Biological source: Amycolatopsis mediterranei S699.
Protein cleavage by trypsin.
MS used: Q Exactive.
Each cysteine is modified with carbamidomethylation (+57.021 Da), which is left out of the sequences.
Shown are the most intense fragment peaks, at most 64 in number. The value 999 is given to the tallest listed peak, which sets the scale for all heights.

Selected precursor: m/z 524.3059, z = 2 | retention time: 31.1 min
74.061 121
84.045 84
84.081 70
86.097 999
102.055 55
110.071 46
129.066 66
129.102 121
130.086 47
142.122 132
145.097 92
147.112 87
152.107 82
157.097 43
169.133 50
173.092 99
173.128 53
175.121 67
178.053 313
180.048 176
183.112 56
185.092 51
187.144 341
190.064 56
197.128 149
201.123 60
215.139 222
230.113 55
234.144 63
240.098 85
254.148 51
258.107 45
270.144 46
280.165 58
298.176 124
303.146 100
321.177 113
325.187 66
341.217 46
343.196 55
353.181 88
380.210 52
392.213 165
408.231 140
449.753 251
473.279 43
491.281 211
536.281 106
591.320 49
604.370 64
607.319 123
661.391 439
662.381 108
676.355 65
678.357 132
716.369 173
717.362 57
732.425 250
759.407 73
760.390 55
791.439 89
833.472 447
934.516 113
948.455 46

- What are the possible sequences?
  LTTAGIVASSK - 99%

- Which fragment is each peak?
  {"74.06": "immonium T", "84.08": "immonium K-NH3", "86.10": "immonium L/I", "129.07": "int AG", "129.10": "y1-H2O", "130.09": "y1-NH3", "145.10": "int TA-CO", "147.11": "y1", "173.09": "int TA", "187.14": "a2", "197.13": "b2-H2O", "215.14": "b2", "230.11": "int TAG", "234.14": "y2", "298.18": "b3-H2O", "321.18": "y3", "341.22": "int AGIV", "343.20": "int TAGI", "392.21": "y4", "408.23": "y9-H2O²⁺", "491.28": "y5", "604.37": "y6", "661.39": "y7", "732.43": "y8", "833.47": "y9", "934.52": "y10"}

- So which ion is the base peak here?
  m/z 86.097 is immonium L/I: the immonium ion of leucine or isoleucine.

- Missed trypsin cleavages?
  There are none.